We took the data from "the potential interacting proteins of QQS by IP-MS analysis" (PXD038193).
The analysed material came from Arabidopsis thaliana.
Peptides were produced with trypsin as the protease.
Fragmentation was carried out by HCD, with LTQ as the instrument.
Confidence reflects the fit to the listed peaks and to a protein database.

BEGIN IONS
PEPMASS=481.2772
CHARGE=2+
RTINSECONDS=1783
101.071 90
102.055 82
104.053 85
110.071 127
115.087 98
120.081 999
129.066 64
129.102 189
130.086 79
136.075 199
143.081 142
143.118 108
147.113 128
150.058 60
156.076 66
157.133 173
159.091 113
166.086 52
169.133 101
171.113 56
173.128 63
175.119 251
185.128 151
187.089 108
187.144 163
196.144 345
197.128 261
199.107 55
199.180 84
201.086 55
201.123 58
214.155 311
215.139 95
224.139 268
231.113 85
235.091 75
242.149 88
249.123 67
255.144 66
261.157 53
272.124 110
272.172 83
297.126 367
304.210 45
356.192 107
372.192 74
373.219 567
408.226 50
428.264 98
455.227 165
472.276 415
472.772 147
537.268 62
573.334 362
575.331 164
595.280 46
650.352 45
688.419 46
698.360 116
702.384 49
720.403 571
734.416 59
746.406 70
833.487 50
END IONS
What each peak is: 175.119 -> y1 | 373.219 -> y3 | 573.334 -> y5 | 720.403 -> y6 | 833.487 -> y7 | 242.149 -> b2 | 356.192 -> y3-NH3 | 224.139 -> b2-H2O | 372.192 -> b3-NH3 | 101.071 -> a1 | 214.155 -> a2 | 169.133 -> VP-CO internal | 171.113 -> PT-CO internal | 173.128 -> TV-CO internal | 197.128 -> VP internal | 199.107 -> PT internal | 201.123 -> TV internal | 231.113 -> FT-H2O internal | 249.123 -> FT internal | 120.081 -> immonium F
Putative peptide: QLFTVPTR
Confidence: confident
Formula: C44H72N12O12
Precursor error: +0.6 ppm
Matched intensity: 47%
Bond coverage: 5 of 7
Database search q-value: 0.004
Measured neutral mass: 960.540 Da
Specificity: one end was not made by the enzyme
Order not fixed by the main ion series: T4-V5, P6-T7